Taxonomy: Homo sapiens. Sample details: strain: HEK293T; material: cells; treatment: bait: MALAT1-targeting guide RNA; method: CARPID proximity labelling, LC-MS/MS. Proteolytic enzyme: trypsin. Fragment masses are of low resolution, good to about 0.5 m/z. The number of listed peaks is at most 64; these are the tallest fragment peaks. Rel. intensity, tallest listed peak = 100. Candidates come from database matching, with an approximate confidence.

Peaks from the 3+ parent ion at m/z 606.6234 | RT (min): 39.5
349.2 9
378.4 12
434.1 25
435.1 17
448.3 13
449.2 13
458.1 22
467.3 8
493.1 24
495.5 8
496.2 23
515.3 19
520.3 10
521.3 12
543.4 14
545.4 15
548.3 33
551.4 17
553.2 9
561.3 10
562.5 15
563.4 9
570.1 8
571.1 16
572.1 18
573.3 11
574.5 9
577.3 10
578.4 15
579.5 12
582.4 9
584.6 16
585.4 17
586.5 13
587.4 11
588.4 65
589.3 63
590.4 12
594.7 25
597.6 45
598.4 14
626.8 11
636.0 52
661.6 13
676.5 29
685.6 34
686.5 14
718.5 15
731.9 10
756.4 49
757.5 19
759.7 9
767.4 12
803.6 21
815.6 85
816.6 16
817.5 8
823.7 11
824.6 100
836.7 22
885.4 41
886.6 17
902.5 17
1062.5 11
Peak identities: 349.2: y3, 496.2: y4, 756.4: y6, 885.4: y7, 543.4: y9++, 572.1: y10++, 636.0: y12++, 685.6: y13++, 824.6: y15++, 449.2: b4, 548.3: b5, 467.3: b10++, 1062.5: b11, 836.7: b16++, 815.6: y15-H2O++, 520.3: a5, 757.5: y6 13C, 886.6: y7 13C
Best match: AVN[+0.9840]YVGAGTVEFIM[+15.9949]DSK, 0.80 or something unlisted, 0.20
Measured neutral mass: 1816.848 Da